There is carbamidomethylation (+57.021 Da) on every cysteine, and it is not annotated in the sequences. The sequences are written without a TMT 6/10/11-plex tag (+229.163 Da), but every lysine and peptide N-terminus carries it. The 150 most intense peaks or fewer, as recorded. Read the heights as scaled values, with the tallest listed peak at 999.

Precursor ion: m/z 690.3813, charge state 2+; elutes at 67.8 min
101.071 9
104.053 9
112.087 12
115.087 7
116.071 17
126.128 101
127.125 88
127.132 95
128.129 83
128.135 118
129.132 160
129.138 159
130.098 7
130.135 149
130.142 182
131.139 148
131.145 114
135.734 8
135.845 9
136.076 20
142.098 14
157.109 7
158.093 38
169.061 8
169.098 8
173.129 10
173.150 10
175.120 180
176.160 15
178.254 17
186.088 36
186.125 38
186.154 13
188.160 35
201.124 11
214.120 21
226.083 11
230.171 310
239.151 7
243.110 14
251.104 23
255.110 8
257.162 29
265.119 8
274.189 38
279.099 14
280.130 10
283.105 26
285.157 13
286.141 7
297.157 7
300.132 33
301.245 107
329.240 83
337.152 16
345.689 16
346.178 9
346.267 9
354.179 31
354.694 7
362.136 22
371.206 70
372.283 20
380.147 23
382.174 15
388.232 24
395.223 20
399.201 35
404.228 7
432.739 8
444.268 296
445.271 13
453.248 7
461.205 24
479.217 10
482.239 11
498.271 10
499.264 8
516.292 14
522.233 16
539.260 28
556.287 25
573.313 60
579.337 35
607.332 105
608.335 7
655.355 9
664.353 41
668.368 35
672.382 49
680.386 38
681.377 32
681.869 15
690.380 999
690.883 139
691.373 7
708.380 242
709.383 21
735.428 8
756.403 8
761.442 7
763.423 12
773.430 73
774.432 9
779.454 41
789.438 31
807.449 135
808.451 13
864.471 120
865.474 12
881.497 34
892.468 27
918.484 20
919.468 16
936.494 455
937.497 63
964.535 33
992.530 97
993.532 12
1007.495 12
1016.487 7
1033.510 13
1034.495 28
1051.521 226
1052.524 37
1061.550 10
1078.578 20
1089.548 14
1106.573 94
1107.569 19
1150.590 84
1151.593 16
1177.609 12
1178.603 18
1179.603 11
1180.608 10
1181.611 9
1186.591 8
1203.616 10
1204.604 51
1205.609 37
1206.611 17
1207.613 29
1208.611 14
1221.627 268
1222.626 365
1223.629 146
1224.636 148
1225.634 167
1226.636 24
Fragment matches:
y1: 175.120
y2: 274.189
y3: 388.232
y4: 516.292
y5: 573.313
y6: 672.382
y7: 773.430
y8: 936.494
y9: 1051.521
b1: 329.240
b2: 444.268
b3: 607.332
b4: 708.380
b5: 807.449
b6: 864.471
b7: 992.530
b8: 1106.573
y1-H2O: 157.109
y1-NH3: 158.093
y2-NH3: 257.162
y3-NH3: 371.206
y4-NH3: 499.264
y5-NH3: 556.287
y6-NH3: 655.355
y7-NH3: 756.403
y8-H2O: 918.484
y8-NH3: 919.468
y9-H2O: 1033.510
y9-NH3: 1034.495
b5-H2O: 789.438
b8-NH3: 1089.548
a1: 301.245
a3: 579.337
a4: 680.386
a5: 779.454
a7: 964.535
a8: 1078.578
parent-H2O^2: 681.377
parent-NH3^2: 681.869
parent^2: 690.380
int. TV-CO: 173.129
int. GQ: 186.088
int. NV-CO: 186.125
int. TV: 201.124
int. NV: 214.120
int. QN: 243.110
int. DY-CO: 251.104
int. YT: 265.119
int. DY: 279.099
int. VGQ: 285.157
int. GQN: 300.132
int. DYT-H2O: 362.136
int. DYT: 380.147
int. VGQN: 399.201
int. DYTV: 479.217
Q immonium: 101.071
R-NH3 immonium: 112.087
Y immonium: 136.076
intact tag: 230.171
tag reporter: 126.128
tag reporter: 127.125
tag reporter: 127.132
tag reporter: 128.129
tag reporter: 128.135
tag reporter: 129.132
tag reporter: 129.138
tag reporter: 130.135
tag reporter: 130.142
tag reporter: 131.139
tag reporter: 131.145
b2 isotope: 445.271
b3 isotope: 608.335
parent^2 isotope: 690.883
b4 isotope: 709.383
y7 isotope: 774.432
b5 isotope: 808.451
b6 isotope: 865.474
y8 isotope: 937.497
b7 isotope: 993.532
y9 isotope: 1052.524
b8 isotope: 1107.569
Interpretation: VDYTVGQNVR
How sure: 99%
PTMs: only the fixed ones
Formula: C57[13C]4H99N16[15N]O19
Theoretical neutral mass: 1378.7408 Da
Precursor error: +5.3 ppm
Backbone bonds with an ion: 9 of 9
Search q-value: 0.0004
Protein: Transcription termination/antitermination protein NusG (nusG, B8G1U9)
Protein positions: 119-128
Protein's organism: Desulfitobacterium hafniense
Observed mass: 1378.748 Da
Residues whose order the peaks leave open: none

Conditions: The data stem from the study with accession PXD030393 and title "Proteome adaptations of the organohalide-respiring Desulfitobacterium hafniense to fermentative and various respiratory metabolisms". Taxonomy: Desulfitobacterium hafniense DCB-2. Cleaved with trypsin. Acquired on Orbitrap Fusion Lumos with HCD.